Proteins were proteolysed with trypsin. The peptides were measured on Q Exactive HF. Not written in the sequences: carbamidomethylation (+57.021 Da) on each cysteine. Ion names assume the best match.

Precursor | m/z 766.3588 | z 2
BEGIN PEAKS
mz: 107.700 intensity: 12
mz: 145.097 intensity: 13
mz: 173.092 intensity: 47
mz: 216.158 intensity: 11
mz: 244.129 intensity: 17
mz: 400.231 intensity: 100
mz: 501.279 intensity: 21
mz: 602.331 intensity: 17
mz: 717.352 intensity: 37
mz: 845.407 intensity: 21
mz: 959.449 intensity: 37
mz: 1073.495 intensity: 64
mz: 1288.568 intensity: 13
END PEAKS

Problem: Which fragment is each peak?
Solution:
400.231 y3
1073.495 y9
173.092 b2
959.449 y8
717.352 y6
845.407 y7
501.279 y4
244.129 b3
602.331 y5
1288.568 y11
145.097 a2

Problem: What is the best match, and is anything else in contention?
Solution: TAASQNNQDTTPQR (prob. 0.99)

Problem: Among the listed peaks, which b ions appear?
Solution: b2 and b3.

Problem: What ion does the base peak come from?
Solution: The peak at m/z 400.231 is y3: the last 3 residues (PQR), charge 1+.

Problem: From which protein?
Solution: Ubiquilin-like protein (100114641, A0A7M7HEF8), residues 85 to 98.